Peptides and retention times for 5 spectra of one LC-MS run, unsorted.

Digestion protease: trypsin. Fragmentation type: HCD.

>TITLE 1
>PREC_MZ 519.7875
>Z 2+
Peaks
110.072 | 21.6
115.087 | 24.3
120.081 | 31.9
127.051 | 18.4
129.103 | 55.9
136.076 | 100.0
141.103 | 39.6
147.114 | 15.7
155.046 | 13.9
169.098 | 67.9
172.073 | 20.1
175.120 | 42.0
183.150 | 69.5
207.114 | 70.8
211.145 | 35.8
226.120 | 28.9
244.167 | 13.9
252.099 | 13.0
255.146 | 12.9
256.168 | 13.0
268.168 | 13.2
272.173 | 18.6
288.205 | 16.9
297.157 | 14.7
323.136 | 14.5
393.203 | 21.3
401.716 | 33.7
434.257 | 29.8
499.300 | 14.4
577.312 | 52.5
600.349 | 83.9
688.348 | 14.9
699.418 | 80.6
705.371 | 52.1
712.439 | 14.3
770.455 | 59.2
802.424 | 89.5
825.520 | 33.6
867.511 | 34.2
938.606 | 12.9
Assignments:
y1 +R 175.120
y2 +P 272.173
y4 +NL 499.300
y5 +T 600.349
y6 +V 699.418
y7 +A 770.455
y8 +P 867.511
y8^2 434.257
b2 +GN 172.073
y2-17 255.146
b2-17 155.046
b3-17 252.099
b4-17 323.136
int. PAV 268.168
Assignment: GNPAVTNLPR [high]
RT (min): 22.7

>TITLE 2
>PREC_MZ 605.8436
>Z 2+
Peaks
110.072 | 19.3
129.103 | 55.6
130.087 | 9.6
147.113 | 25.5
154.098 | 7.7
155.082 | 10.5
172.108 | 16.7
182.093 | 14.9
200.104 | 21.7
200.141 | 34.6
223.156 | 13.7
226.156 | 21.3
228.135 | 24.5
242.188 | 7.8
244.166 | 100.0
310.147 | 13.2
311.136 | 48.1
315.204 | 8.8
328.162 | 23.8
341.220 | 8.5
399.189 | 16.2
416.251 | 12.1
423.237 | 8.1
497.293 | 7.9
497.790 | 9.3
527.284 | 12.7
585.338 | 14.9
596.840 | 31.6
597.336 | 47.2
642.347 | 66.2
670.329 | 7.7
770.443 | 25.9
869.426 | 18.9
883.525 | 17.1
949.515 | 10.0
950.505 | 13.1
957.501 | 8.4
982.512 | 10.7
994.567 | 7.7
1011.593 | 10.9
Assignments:
y1 +K 147.113
y2 +P 244.166
y3 +A 315.204
y4 +T 416.251
y6 +PE 642.347
y7 +K 770.443
y8 +L 883.525
y9 +Q 1011.593
b2 +QA 200.104
b3 +Q 328.162
y1-18 129.103
y1-17 130.087
y2-18 226.156
y5-18 527.284
y9-17 994.567
y9-18^2 497.293
b2-18 182.093
b3-17 311.136
b4-18 423.237
b9-18 949.515
b9-17 950.505
a2 172.108
precursor-18^2 596.840
precursor-17^2 597.336
int. LK 242.188
int. PETA 399.189
Assignment: QAQLKPETAPK [high]
RT (min): 10.9

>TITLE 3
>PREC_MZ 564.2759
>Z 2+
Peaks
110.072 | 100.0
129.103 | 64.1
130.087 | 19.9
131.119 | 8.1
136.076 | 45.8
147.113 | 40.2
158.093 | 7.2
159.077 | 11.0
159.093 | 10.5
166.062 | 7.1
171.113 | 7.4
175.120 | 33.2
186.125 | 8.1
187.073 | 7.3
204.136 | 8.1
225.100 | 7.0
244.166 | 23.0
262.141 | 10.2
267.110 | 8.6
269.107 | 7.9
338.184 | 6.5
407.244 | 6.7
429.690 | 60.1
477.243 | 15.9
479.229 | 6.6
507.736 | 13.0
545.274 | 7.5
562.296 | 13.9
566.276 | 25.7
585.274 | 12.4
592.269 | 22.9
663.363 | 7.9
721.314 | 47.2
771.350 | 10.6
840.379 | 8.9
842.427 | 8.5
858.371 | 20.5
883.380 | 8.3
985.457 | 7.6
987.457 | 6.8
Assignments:
y1 +R 175.120
y4 +STN 477.243
y5 +D 592.269
y6 +E 721.314
y7 +H 858.371
y7^2 429.690
y8^2 +V 479.229
y9^2 +G 507.736
b2 +LG 171.113
b4 +VH 407.244
y1-17 158.093
int. HE 267.110
imm. H 110.072
Assignment: LGVHEDSTNR [high]
RT (min): 12.8

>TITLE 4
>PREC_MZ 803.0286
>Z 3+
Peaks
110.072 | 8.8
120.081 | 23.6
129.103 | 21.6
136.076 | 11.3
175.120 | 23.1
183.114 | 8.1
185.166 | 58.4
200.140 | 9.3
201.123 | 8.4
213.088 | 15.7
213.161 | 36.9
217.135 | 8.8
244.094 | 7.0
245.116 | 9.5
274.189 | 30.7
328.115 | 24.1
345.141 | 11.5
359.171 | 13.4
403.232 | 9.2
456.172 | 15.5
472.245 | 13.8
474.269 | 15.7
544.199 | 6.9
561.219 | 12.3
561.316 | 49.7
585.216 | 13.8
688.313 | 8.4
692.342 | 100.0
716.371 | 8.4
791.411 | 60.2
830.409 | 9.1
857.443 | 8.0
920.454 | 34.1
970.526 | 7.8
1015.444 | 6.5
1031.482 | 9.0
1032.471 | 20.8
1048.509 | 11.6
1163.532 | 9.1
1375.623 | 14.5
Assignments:
y1 +R 175.120
y2 +V 274.189
y3 +E 403.232
y4 +A 474.269
y6 +MS 692.342
y7 +V 791.411
y8 +E 920.454
y9 +Q 1048.509
y10 +D 1163.532
y12 +PD 1375.623
y12^2 688.313
b2 +VI 213.161
b5 +SGD 472.245
b7 +PF 716.371
b8 +N 830.409
b10 +SD 1032.471
y9-17 1031.482
b10-17 1015.444
a2 185.166
int. IS-18 183.114
int. IS 201.123
int. DP 213.088
int. DQ 244.094
int. DPD 328.115
int. PFN 359.171
int. PDDQ 456.172
int. PDDQE 585.216
imm. F 120.081
Assignment: VISGDPFNSDPDDQEVMSAEVR [high]
RT (min): 55.9

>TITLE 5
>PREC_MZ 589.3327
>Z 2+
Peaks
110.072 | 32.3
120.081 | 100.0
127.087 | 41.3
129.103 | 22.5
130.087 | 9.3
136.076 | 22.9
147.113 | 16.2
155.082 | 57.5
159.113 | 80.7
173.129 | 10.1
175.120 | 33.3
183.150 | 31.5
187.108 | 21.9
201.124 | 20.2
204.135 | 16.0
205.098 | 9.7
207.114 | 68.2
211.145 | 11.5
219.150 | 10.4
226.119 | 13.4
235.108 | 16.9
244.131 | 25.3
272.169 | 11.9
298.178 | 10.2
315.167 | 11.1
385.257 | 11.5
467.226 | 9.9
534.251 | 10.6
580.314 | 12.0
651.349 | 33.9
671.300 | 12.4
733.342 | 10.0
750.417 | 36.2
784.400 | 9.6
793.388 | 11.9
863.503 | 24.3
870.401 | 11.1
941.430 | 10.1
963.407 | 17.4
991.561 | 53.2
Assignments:
y1 +R 175.120
y3 +YE 467.226
y4 +L 580.314
y5 +A 651.349
y6 +V 750.417
y7 +L 863.503
y9 +GA 991.561
b2 +SV 187.108
b3 +G 244.131
b4 +A 315.167
b3-18 226.119
a2 159.113
imm. Y 136.076
Assignment: SVGALVALYER [high]
RT (min): 48.9